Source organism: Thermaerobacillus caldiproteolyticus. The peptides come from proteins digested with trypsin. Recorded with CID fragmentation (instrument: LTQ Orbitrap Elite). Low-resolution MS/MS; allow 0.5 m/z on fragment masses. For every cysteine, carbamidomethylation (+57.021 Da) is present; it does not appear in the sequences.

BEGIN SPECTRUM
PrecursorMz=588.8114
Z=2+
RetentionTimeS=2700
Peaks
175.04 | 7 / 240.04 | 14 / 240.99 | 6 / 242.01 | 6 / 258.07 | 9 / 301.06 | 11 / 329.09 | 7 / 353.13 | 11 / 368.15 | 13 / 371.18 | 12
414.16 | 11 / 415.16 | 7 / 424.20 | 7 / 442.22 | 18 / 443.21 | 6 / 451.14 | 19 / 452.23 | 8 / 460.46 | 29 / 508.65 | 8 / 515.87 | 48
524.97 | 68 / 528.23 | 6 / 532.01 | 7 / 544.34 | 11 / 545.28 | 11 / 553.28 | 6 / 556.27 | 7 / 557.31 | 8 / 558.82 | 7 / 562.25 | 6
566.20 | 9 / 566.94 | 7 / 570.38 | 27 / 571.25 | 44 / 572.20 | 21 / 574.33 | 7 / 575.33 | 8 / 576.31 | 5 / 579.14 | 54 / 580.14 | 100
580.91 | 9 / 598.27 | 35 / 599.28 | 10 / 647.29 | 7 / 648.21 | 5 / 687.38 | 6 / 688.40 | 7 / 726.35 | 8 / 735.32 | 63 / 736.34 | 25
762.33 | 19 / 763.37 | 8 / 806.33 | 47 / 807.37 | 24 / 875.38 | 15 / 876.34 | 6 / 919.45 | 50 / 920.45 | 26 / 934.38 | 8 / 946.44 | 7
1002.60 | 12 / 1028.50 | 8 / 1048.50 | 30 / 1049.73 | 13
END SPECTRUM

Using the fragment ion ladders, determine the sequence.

Since the precursor at m/z 588.8114 has charge 2+, its neutral mass is 1175.608 Da.

For the y series, read from the C-terminus and start from water plus a proton (19.018):
y1 175.04: +156.02 = R
y3 451.14: +276.10 = a mass that would fit E + F, or E + M(+15.99), or L/I + Y
y4 598.27: +147.13 = F
y5 735.32: +137.05 = H
y6 806.33: +71.01 = A
y7 919.45: +113.12 = L/I
y8 1048.50: +129.05 = E
Gap from the last y ion to MH+: 128.12 = K/Q

b series (read from the N-terminus; start 1.007, a proton):
b2 258.07: +257.06 = a mass that would fit A + W, or C(+57.02) + P, or E + K/Q, or R + T
b3 371.18: +113.11 = L/I
b4 442.22: +71.04 = A
b6 726.35: +284.13 = a mass that would fit F + H, or H + M(+15.99), or K/Q + R
b8 1002.60: +276.25 = a mass that would fit E + F, or E + M(+15.99), or L/I + Y
Taking water and the last b ion from MH+ leaves 156.00 = R

The steps fix (K/Q)ELAHF<gap 276.25>R, where a mass stands for residues that they leave open. Leu and Ile weigh the same, so both are written L.

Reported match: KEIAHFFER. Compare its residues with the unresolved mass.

FE accounts for the 276.25 gap (calc. 276.111).
The peptide's calculated mass is 1175.609 Da.

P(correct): 99%
Matched peaks:
* 175.04 = y1
* 451.14 = y3
* 598.27 = y4
* 735.32 = y5
* 368.15 = y5^2
* 806.33 = y6
* 919.45 = y7
* 460.46 = y7^2
* 1048.50 = y8
* 524.97 = y8^2
* 258.07 = b2
* 371.18 = b3
* 442.22 = b4
* 726.35 = b6
* 1002.60 = b8
* 515.87 = y8-H2O^2
* 240.04 = b2-H2O
* 353.13 = b3-H2O
* 424.20 = b4-H2O
* 562.25 = b5-NH3
* 580.14 = precursor-H2O^2
* 443.21 = b4 M+1
* 599.28 = y4 M+1
* 736.34 = y5 M+1
* 807.37 = y6 M+1
* 920.45 = y7 M+1